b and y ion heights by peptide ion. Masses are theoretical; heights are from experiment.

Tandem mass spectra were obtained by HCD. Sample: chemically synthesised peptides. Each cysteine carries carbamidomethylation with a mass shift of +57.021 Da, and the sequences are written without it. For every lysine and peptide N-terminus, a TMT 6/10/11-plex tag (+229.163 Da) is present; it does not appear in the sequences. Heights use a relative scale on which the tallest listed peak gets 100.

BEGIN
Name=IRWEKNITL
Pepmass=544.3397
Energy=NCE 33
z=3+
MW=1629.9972
	[132.102:38.48] (y1+)
	[233.150:100.00] (y2+)
	[250.181:51.28] (b2++)
	[407.742:35.91] (b4++)
	[499.355:7.69] (b2+)
	[566.832:7.69] (y7++)
	[586.371:10.26] (b5++)
	[643.393:33.34] (b6++)
	[644.882:12.82] (y8++)
	[699.935:33.34] (b7++)
	[750.459:15.39] (b8++)
	[817.534:12.82] (y5+)
	[1132.656:7.69] (y7+)
END

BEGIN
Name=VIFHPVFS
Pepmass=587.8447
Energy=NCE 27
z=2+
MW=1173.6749
	[253.118:6.00] (y2+)
	[329.239:1.00] (b1+)
	[363.729:31.01] (b4++)
	[412.255:15.00] (b5++)
	[442.323:2.00] (b2+)
	[449.239:28.00] (y4+)
	[461.789:100.00] (b6++)
	[535.323:47.00] (b7++)
	[586.298:1.00] (y5+)
	[589.391:13.00] (b3+)
	[726.450:48.00] (b4+)
END

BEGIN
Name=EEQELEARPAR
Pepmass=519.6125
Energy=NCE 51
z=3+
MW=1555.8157
	[172.108:7.00] (y3++)
	[175.119:100.00] (y1+)
	[246.156:10.00] (y2+)
	[250.159:3.00] (y4++)
	[285.677:33.01] (y5++)
	[343.209:81.98] (y3+)
	[350.198:1.00] (y6++)
	[359.213:56.01] (b1+)
	[406.741:6.00] (y7++)
	[471.262:3.00] (y8++)
	[488.255:83.01] (b2+)
	[499.310:1.00] (y4+)
	[535.291:3.00] (y9++)
	[570.347:3.00] (y5+)
	[599.812:1.00] (y10++)
	[616.314:54.00] (b3+)
	[699.390:3.00] (y6+)
	[745.357:39.99] (b4+)
	[812.474:2.00] (y7+)
	[858.441:5.00] (b5+)
	[941.516:1.00] (y8+)
	[987.483:3.00] (b6+)
	[1198.617:1.00] (y10+)
END

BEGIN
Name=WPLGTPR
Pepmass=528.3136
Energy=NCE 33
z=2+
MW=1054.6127
	[175.119:14.00] (y1+)
	[272.172:11.00] (y2+)
	[320.692:2.00] (y6++)
	[373.219:1.00] (y3+)
	[416.250:79.98] (b1+)
	[430.241:5.00] (y4+)
	[513.302:2.00] (b2+)
	[543.325:4.00] (y5+)
	[626.386:8.00] (b3+)
	[640.378:100.00] (y6+)
	[683.408:13.00] (b4+)
	[784.456:24.00] (b5+)
END

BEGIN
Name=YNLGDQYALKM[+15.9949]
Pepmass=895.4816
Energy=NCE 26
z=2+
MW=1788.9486
	[393.234:25.00] (b1+)
	[507.276:14.00] (b2+)
	[523.311:14.00] (y2+)
	[620.361:18.01] (b3+)
	[636.395:7.00] (y3+)
	[677.382:4.00] (b4+)
	[699.368:2.00] (y10++)
	[707.432:8.00] (y4+)
	[792.409:54.98] (b5+)
	[812.959:100.00] (b10++)
	[870.496:5.00] (y5+)
	[920.468:6.00] (b6+)
	[998.554:21.00] (y6+)
	[1083.531:5.00] (b7+)
	[1113.581:1.00] (y7+)
	[1154.568:5.00] (b8+)
	[1170.603:7.00] (y8+)
	[1283.687:1.00] (y9+)
	[1397.730:2.00] (y10+)
END

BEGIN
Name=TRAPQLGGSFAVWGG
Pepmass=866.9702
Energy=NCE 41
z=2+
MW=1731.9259
	[319.140:11.00] (y3+)
	[331.218:8.00] (b1+)
	[477.290:6.00] (b7++)
	[487.319:20.00] (b2+)
	[505.801:23.00] (b8++)
	[549.317:100.00] (b9++)
	[558.356:11.00] (b3+)
	[622.851:99.02] (b10++)
	[658.370:62.01] (b11++)
	[707.904:7.00] (b12++)
	[783.467:10.00] (b5+)
	[896.552:6.00] (b6+)
	[953.573:5.00] (b7+)
	[1010.594:8.00] (b8+)
	[1097.626:28.00] (b9+)
	[1244.695:16.00] (b10+)
	[1315.732:24.00] (b11+)
	[1414.800:9.00] (b12+)
END

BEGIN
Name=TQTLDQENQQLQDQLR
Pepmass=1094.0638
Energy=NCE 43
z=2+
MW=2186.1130
	[175.119:66.02] (y1+)
	[288.203:12.00] (y2+)
	[331.218:60.99] (b1+)
	[416.262:100.00] (y3+)
	[459.276:54.00] (b2+)
	[531.289:12.00] (y4+)
	[560.324:40.99] (b3+)
	[659.347:5.00] (y5+)
	[673.408:22.00] (b4+)
	[772.431:14.00] (y6+)
	[788.435:56.01] (b5+)
	[900.490:6.00] (y7+)
	[916.494:18.01] (b6+)
	[1028.548:7.00] (y8+)
	[1045.536:10.00] (b7+)
	[1142.591:13.00] (y9+)
	[1159.579:7.00] (b8+)
	[1399.692:11.00] (y11+)
END

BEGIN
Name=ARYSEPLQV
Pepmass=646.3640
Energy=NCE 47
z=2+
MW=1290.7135
	[118.086:18.99] (y1+)
	[246.145:8.00] (y2+)
	[301.207:23.00] (b1+)
	[354.206:21.00] (b4++)
	[359.229:2.00] (y3+)
	[418.727:54.98] (b5++)
	[456.282:3.00] (y4+)
	[457.308:21.00] (b2+)
	[467.253:100.00] (b6++)
	[523.795:7.00] (b7++)
	[620.372:6.00] (b3+)
	[672.356:17.00] (y6+)
	[707.404:10.00] (b4+)
	[836.446:33.01] (b5+)
	[933.499:6.00] (b6+)
	[991.521:3.00] (y8+)
	[1046.583:3.00] (b7+)
END

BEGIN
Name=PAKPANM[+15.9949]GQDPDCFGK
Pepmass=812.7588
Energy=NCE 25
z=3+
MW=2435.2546
	[740.396:5.88] (y4+)
	[742.900:41.19] (b10++)
	[791.427:100.00] (b11++)
	[848.940:5.88] (b12++)
	[952.476:29.42] (y6+)
END

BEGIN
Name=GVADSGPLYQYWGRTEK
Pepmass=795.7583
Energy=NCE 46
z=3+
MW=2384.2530
	[287.192:64.01] (b1+)
	[376.276:37.01] (y1+)
	[386.260:38.99] (b2+)
	[410.248:1.00] (y5++)
	[457.297:27.00] (b3+)
	[505.318:11.00] (y2+)
	[572.324:70.02] (b4+)
	[584.819:2.00] (y7++)
	[606.366:17.00] (y3+)
	[659.356:25.00] (b5+)
	[716.378:100.00] (b6+)
	[730.380:2.00] (y9++)
	[813.430:11.00] (b7+)
	[819.489:4.00] (y5+)
	[890.454:1.00] (b14++)
	[907.475:2.00] (y13++)
	[926.514:22.00] (b8+)
	[1005.568:3.00] (y6+)
	[1089.578:4.00] (b9+)
	[1168.631:4.00] (y7+)
	[1217.636:3.00] (b10+)
	[1296.690:2.00] (y8+)
	[1459.753:2.00] (y9+)
END